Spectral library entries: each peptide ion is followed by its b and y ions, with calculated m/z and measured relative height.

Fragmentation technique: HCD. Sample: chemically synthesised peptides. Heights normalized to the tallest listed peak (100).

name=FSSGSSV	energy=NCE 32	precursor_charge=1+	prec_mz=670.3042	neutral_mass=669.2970
m/z	Int. (%)	ion
118.0863	9.0	y1
205.1183	100.0	y2
235.1077	67.0	b2
292.1503	27.0	y3
322.1397	15.0	b3
379.1612	23.0	b4
436.2038	45.0	y5
466.1932	26.0	b5
523.2358	16.0	y6
553.2253	15.0	b6
END

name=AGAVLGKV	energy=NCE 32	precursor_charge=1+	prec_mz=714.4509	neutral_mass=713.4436
m/z	Int. (%)	ion
129.0659	4.0	b2
200.1030	53.0	b3
246.1812	37.0	y2
299.1714	100.0	b4
303.2027	74.0	y3
412.2554	30.0	b5
416.2867	70.0	y4
469.2769	17.0	b6
515.3552	12.0	y5
586.3923	4.0	y6
597.3719	11.0	b7
643.4138	2.0	y7
END

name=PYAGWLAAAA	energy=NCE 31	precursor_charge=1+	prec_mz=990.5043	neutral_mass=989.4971
m/z	Int. (%)	ion
261.1234	50.0	b2
332.1605	100.0	b3
389.1819	45.0	b4
575.2612	51.0	b5
688.3453	50.0	b6
759.3824	24.0	b7
830.4196	19.0	b8
901.4567	19.0	b9
END

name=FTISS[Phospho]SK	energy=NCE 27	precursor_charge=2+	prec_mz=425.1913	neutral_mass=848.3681
m/z	Int. (%)	ion
147.1128	59.0	y1
234.1448	34.0	y2
249.1234	82.0	b2
351.6571	7.0	y6 2+
401.1432	9.0	y3
488.1752	28.0	y4
601.2593	100.0	y5
702.3069	77.0	y6
END

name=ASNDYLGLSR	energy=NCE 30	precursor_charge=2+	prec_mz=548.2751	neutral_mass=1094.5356
m/z	Int. (%)	ion
159.0764	16.0	b2
175.1190	12.0	y1
262.1510	17.0	y2
273.1194	3.0	b3
375.2350	9.0	y3
388.1463	18.0	b4
432.2565	100.0	y4
512.7565	2.0	y9 2+
545.3406	78.0	y5
551.2096	5.0	b5
664.2937	2.0	b6
708.4039	52.0	y6
823.4308	37.0	y7
937.4738	28.0	y8
1024.5059	5.0	y9
END

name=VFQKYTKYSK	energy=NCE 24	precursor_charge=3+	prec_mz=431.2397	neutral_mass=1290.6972
m/z	Int. (%)	ion
147.1128	2.0	y1
234.1448	2.0	y2
247.1441	8.0	b2
375.2027	1.0	b3
395.2107	1.0	y6 2+
397.2082	4.0	y3
459.2582	6.0	y7 2+
523.2875	33.0	y8 2+
525.3031	2.0	y4
596.8217	100.0	y9 2+
626.3508	3.0	y5
789.4141	6.0	y6
917.5091	5.0	y7
END

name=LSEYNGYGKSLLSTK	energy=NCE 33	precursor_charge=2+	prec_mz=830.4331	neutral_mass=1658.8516
m/z	Int. (%)	ion
147.1128	47.0	y1
201.1234	44.0	b2
248.1605	56.0	y2
330.1660	49.0	b3
335.1925	98.0	y3
448.2766	37.0	y4
493.2293	9.0	b4
527.3006	16.0	y10 2+
561.3607	22.0	y5
584.3220	24.0	y11 2+
607.2722	8.0	b5
648.3926	68.0	y6
665.8537	44.0	y12 2+
730.3750	38.0	y13 2+
773.8910	48.0	y14 2+
776.4876	19.0	y7
833.5091	94.0	y8
996.5724	32.0	y9
1053.5939	100.0	y10
1099.5055	12.0	b10
1167.6368	88.0	y11
1212.5895	12.0	b11
1325.6736	10.0	b12
1330.7002	39.0	y12
1412.7056	6.0	b13
1459.7427	16.0	y13
END

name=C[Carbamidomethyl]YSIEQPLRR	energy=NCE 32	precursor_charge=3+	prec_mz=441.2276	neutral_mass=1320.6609
m/z	Int. (%)	ion
175.1190	17.0	y1
271.1821	5.0	y4 2+
324.1013	2.0	b2
331.2201	1.0	y2
335.2114	14.0	y5 2+
399.7327	19.0	y6 2+
411.1333	3.0	b3
456.2747	15.0	y7 2+
499.7907	100.0	y8 2+
541.3569	6.0	y4
581.3224	26.0	y9 2+
669.4155	1.0	y5
798.4581	3.0	y6
END

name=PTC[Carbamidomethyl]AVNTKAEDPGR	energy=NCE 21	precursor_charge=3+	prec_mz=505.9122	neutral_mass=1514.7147
m/z	Int. (%)	ion
199.1077	10.0	b2
329.1932	70.0	y3
594.2717	100.0	b11 2+
644.2998	20.0	y6
659.3145	50.0	y12 2+
709.8383	30.0	y13 2+
END

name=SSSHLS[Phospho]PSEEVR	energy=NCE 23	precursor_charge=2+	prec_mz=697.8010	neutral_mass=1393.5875
m/z	Int. (%)	ion
175.1190	14.0	y1
274.1874	40.0	y2
399.1623	30.0	b4
403.2299	11.0	y3
512.2463	45.0	b5
532.2725	4.0	y4
567.2530	40.0	y9 2+
610.7690	34.0	y10 2+
619.3046	8.0	y5
654.2850	5.0	y11 2+
679.2447	34.0	b6
716.3574	100.0	y6
883.3557	45.0	y7
992.3721	8.0	b9
996.4398	26.0	y8
1121.4147	25.0	b10
1220.4830	9.0	b11
END

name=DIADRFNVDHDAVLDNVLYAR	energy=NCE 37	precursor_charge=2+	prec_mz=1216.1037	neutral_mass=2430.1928
m/z	Int. (%)	ion
175.1190	37.0	y1
229.1183	12.0	b2
246.1561	9.0	y2
300.1554	4.0	b3
409.2194	10.0	y3
415.1823	4.0	b4
522.3035	9.0	y4
571.2834	13.0	b5
621.3719	5.0	y5
649.7916	27.0	b11 2+
685.3102	28.0	b12 2+
734.8444	23.0	b13 2+
735.4148	100.0	y6
791.3864	5.0	b14 2+
832.3948	8.0	b7
848.8999	17.0	b15 2+
850.4418	11.0	y7
905.9214	16.0	b16 2+
931.4632	21.0	b8
955.4556	8.0	b17 2+
963.5258	12.0	y8
1009.0161	21.0	y17 2+
1046.4901	92.0	b9
1062.5942	4.0	y9
1133.6313	68.0	y10
1158.5902	21.0	y20 2+
1183.5491	9.0	b10
1248.6583	12.0	y11
1298.5760	27.0	b11
1369.6132	4.0	b12
1385.7172	58.0	y12
1468.6815	3.0	b13
1500.7441	12.0	y13
1581.7656	5.0	b14
1599.8125	6.0	y14
1696.7925	12.0	b15
1713.8555	3.0	y15
1860.9238	3.0	y16
END

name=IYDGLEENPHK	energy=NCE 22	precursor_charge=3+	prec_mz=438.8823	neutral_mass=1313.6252
m/z	Int. (%)	ion
147.1128	4.0	y1
248.1373	2.0	y4 2+
277.1547	9.0	b2
284.1717	2.0	y2
377.1799	2.0	y6 2+
381.2245	6.0	y3
392.1816	1.0	b3
433.7220	4.0	y7 2+
449.2031	3.0	b4
462.2327	18.0	y8 2+
495.2674	4.0	y4
519.7462	86.0	y9 2+
562.2871	2.0	b5
601.2778	100.0	y10 2+
624.3100	10.0	y5
753.3526	19.0	y6
866.4366	2.0	y7
923.4581	7.0	y8
1038.4851	2.0	y9
END